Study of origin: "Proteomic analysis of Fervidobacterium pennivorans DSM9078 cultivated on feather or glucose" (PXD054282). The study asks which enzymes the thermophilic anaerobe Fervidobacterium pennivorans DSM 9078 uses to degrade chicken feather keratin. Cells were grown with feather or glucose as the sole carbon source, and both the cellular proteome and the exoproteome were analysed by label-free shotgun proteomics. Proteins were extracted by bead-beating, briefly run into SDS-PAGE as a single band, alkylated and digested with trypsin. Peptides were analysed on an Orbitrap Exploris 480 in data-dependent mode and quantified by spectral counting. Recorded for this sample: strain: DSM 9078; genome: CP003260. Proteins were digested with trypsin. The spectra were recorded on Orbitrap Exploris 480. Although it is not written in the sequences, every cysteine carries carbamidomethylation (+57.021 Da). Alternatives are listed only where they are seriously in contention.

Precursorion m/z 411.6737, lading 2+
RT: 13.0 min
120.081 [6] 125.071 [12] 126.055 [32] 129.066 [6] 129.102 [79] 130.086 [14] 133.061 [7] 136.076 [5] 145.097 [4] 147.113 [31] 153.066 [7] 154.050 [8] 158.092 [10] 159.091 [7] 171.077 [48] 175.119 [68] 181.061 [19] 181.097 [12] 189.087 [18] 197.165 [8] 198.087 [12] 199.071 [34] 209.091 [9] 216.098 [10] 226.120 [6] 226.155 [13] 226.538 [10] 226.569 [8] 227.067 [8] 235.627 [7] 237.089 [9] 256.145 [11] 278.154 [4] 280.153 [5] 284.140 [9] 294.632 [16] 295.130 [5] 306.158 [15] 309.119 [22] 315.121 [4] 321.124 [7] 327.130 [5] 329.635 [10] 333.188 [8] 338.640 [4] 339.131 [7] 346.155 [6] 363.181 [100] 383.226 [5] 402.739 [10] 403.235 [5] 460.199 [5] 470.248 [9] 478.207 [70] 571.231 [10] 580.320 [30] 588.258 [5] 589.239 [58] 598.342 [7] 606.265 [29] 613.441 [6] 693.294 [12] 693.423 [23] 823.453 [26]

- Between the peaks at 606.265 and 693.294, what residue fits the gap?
  Gap: 87.029 | Match: serine (S) | Residue mass: 87.032

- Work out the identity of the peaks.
  175.119 (y1), 306.158 (y2), 363.181 (y3), 478.207 (y4), 606.265 (y5), 693.294 (y6), 158.092 (y1-17), 346.155 (y3-17), 460.199 (y4-18), 588.258 (y5-18), 589.239 (y5-17), 294.632 (y5-18^2), 338.640 (y6-17^2), 199.071 (b2-18), 327.130 (b3-18), 189.087 (a2), 198.087 (SQ-18 internal), 216.098 (SQ internal)

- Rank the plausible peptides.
    ESQDGMR	99%

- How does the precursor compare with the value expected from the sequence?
  By calculation the m/z is 411.6742, which means an error of -1.1 ppm.

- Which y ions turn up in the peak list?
  y1, y2, y3, y4, y5 and y6.

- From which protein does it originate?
  Uridine kinase (Ferpe_0373, H9UAH0), residues 64 to 70.